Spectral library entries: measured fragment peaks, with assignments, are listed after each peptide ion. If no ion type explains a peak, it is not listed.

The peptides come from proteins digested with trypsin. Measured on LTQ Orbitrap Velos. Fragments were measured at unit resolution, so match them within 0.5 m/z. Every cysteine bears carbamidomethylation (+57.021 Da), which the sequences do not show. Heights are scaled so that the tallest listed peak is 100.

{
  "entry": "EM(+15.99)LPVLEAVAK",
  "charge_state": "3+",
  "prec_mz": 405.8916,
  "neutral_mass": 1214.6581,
  "Mz": [218.2, 293.7, 315.8, 317.2, 350.2, 388.3, 389.3, 413.8, 414.8, 450.3, 470.5, 517.3, 518.3, 568.3, 569.3, 586.3, 587.3, 630.4, 631.4, 699.4],
  "i": [8, 16, 60, 23, 42, 62, 15, 7, 17, 34, 6, 100, 19, 16, 7, 70, 24, 56, 14, 18],
  "assignment": ["y2", "b5^2", "y6^2", "y3", "b6^2", "y4", "y4+i", "y8^2", "b7^2", "b8^2", "y9^2", "y5", "y5+i", "b5-18", "b5-18+i", "b5", "b5+i", "y6", "y6+i", "b6"]
}
Confidence: 0.99

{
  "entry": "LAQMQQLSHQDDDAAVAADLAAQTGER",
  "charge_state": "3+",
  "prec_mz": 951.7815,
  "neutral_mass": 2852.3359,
  "Mz": [361.2, 462.2, 555.3, 572.3, 590.3, 591.4, 643.3, 644.4, 661.3, 662.3, 714.4, 732.4, 733.4, 791.5, 827.1, 845.5, 876.6, 911.8, 960.5, 1005.2, 1013.5, 1014.6, 1031.5, 1032.6, 1061.6, 1097.2, 1102.5, 1103.5, 1132.7, 1196.8, 1247.3, 1275.8, 1340.4],
  "i": [17, 32, 12, 25, 42, 11, 26, 14, 96, 30, 20, 45, 11, 14, 44, 14, 47, 27, 17, 43, 24, 14, 24, 11, 47, 100, 26, 14, 74, 56, 50, 23, 18],
  "assignment": ["y3", "y4", "b5-17", "b5", "y5", "y5+i", "y6-18", "y6-18+i", "y6", "y6+i", "y7-18", "y7", "y7+i", "b14^2", "b15^2", "y8", "b16^2", "b17^2", "y9", "b19^2", "y10-18", "y10-18+i", "y10", "y10+i", "b20^2", "b21^2", "y11", "y11+i", "b22^2", "b23^2", "b24^2", "b25^2", "b26^2"]
}
Confidence: 0.99

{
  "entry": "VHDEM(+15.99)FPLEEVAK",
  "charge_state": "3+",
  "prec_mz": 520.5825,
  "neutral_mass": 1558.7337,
  "Mz": [388.3, 393.4, 436.9, 493.5, 557.4, 575.4, 628.4, 629.4, 688.5, 707.5, 775.3, 776.3, 785.5, 786.5],
  "i": [30, 100, 18, 21, 11, 19, 34, 8, 19, 8, 54, 14, 63, 20],
  "assignment": ["b6^2", "y7^2", "b7^2", "b8^2", "y5-18", "y5", "b5", "b5+i", "y6", "b12^2", "b6", "b6+i", "y7", "y7+i"]
}
Confidence: 0.99

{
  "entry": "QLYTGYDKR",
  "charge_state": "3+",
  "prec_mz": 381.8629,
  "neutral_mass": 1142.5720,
  "Mz": [136.1, 175.2, 225.2, 291.3, 303.3, 319.9, 370.3, 376.0, 418.3, 452.0, 476.5, 508.4],
  "i": [5, 3, 2, 3, 10, 11, 40, 100, 7, 25, 10, 2],
  "assignment": ["imm Y", "y1", "b2-17", "y4^2", "y2", "y5^2", "y6^2", "precursor-18^3", "y3", "y7^2", "b8-18^2", "y8^2"]
}
Confidence: 0.99